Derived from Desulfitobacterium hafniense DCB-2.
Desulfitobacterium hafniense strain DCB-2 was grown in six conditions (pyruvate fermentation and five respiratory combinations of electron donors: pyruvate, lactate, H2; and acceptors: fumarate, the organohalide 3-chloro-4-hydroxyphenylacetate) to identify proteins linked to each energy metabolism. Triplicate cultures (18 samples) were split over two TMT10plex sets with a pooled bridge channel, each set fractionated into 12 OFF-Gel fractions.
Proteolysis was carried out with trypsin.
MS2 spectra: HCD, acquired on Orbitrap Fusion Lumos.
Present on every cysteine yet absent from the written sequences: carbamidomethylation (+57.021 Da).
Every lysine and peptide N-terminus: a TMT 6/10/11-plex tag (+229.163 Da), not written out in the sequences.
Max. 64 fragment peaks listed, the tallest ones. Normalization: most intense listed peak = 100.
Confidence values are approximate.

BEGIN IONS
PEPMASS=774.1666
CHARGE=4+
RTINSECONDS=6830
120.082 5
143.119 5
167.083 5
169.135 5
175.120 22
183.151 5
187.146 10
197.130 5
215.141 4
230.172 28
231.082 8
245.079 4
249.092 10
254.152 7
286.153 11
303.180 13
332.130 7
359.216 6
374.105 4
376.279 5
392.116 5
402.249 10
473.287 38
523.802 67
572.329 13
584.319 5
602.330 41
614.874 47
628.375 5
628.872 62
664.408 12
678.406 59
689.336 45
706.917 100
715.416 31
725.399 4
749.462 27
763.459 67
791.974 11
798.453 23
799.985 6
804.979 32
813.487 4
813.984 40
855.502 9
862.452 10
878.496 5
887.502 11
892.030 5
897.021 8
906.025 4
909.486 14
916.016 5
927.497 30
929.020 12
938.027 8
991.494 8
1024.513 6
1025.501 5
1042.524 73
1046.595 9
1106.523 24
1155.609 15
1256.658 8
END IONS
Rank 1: ENTDKPIVGLTM[+15.9949]TIDEM[+15.9949]LEAVQR
Confidence in the match: 99%
Lower-ranked matches: nothing close
Precursor mass error: +7.5 ppm | Backbone bonds with an ion: 20 of 22 | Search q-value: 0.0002 | Species: Desulfitobacterium hafniense
Fragment ions: b9++ (706.92); y9-CH4SO (1042.52); b5++ (523.80); b10++ (763.46); b7++ (628.87); b8++ (678.41); b4 (689.34); y5 (602.33); b11++ (813.98); y4 (473.29); b11-H2O++ (804.98); y6 (715.42); y8-CH4SO (927.50); cleaved tag (230.17); y9 (1106.52); y7-CH4SO (798.45); y1 (175.12); y10-CH4SO (1155.61); y2 (303.18); b6++ (572.33); b13-H2O++ (929.02); y2-NH3 (286.15); b12++ (887.50); TM[+15.9949] internal (249.09); y3 (402.25); LT-CO internal (187.15); y7 (862.45); b5 (1046.60); y11-CH4SO (1256.66); TM[+15.9949]-H2O internal (231.08); b13++ (938.03); y8 (991.49); b1 (359.22); DEM[+15.9949] internal (392.12); LT-H2O internal (197.13); y5-H2O (584.32); b12-H2O++ (878.50); DEM[+15.9949]-H2O internal (374.11); DE internal (245.08); LT internal (215.14)